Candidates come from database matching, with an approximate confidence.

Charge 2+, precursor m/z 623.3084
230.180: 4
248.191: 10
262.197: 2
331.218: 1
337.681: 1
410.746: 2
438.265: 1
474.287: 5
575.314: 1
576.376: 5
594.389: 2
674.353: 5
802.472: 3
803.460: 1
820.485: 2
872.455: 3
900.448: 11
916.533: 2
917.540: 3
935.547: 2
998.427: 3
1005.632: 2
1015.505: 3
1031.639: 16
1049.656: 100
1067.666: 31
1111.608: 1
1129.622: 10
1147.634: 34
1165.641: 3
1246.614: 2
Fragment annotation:
230.180 → y2-H2O
248.191 → y2
262.197 → b2
331.218 → b3-H3PO4
337.681 → b5-H3PO4²⁺
474.287 → y4
674.353 → b5-H3PO4
900.448 → b7-H3PO4
998.427 → b7
Match: R(+6.02)VS(+79.97)R(+6.02)T(+79.97)PEPK(+4.03), 90%
Modified residues: a heavy SILAC label on R1, phosphorylation on S3, a heavy SILAC label on R4, phosphorylation on T5 and a SILAC label on K9; Elemental formula: C33[13C]12H78[2H]4N16O20P2; Monoisotopic mass: 1244.6020 Da; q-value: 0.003; Organism: Homo sapiens; Order taken from the database: R1-V2, S3-T5, P6-E7, P8-K9

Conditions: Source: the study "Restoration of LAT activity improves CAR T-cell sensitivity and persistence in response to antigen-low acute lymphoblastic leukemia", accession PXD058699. Material from Homo sapiens was analysed. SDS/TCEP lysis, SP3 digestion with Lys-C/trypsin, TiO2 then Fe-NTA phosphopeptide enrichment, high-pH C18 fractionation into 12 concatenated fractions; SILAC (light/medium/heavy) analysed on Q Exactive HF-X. Digestion protease: trypsin. MS instrument: Q Exactive HF-X. Fragment m/z values are singly charged equivalents where a charge could be assigned, and as recorded otherwise.